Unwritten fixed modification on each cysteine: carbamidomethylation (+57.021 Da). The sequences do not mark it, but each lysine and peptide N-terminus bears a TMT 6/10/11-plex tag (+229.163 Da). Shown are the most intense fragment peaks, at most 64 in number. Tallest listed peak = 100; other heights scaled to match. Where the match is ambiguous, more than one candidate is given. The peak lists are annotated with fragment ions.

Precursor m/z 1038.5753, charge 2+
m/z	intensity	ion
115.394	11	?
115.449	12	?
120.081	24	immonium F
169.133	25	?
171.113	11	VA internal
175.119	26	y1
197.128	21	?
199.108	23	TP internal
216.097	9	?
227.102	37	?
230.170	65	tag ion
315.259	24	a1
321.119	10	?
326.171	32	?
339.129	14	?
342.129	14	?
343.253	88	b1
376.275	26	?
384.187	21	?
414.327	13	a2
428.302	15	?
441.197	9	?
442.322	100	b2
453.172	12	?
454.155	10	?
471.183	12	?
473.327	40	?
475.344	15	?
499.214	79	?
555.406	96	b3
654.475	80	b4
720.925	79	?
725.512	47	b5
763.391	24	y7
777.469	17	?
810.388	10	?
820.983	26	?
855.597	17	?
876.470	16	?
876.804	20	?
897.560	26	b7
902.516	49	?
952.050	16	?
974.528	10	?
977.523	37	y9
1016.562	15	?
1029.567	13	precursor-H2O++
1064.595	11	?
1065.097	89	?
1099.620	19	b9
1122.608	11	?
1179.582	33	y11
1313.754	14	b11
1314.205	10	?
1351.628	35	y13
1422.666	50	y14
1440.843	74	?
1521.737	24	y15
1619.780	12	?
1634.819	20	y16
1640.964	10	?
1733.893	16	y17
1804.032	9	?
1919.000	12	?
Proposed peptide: LVLVAGDSDLTPAMAFAR [very strong]
PTMs: only the fixed ones | Elemental formula: C90[13C]4H155N22[15N]O27S | Calculated mass: 2075.1288 Da | Share of listed intensity explained: 49% | Backbone bonds with an ion: 9 of 17 | Observed mass: 2075.136 Da | Order not fixed by the main ion series: G6-D7, S8-D9, L10-T11, P12-A17

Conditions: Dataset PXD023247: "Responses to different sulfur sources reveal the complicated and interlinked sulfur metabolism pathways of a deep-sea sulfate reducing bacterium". The sample under study is from Oceanidesulfovibrio marinus. Conditions of this sample: run type: fraction series; strain: CS1; material: cells. Digestion of the proteins employed trypsin. Which instrument and fragmentation? Q Exactive Plus and HCD.